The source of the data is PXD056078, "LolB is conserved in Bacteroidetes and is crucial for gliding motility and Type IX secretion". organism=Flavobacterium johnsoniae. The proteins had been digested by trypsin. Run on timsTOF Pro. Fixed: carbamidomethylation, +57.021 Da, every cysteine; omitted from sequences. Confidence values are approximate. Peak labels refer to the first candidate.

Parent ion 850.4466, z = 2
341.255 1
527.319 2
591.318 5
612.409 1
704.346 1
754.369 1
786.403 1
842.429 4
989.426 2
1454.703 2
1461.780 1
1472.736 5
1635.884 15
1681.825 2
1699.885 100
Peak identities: 591.318: y5, 842.429: y7 +NH, 1472.736: y13, 786.403: y14++ +V, 341.255: b3 +KVL, 527.319: b5 +AD, 1454.703: y13-H2O, 1699.885: precursor
Leading candidate: KVLADLAM(ox)NHPEAFK
Est. probability: 0.90
Elemental formula: C76H122N20O22S; Calculated monoisotopic mass: 1698.8763 Da; Explained intensity: 84%; Backbone bonds with an ion: 6 of 14; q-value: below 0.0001; Protein: Large ribosomal subunit protein bL20 (rplT, A5FP04); Location: 93-107; Taxon: Flavobacterium johnsoniae; Order taken from the database: A4-D5, L6-M8, N9-H10, P11-K15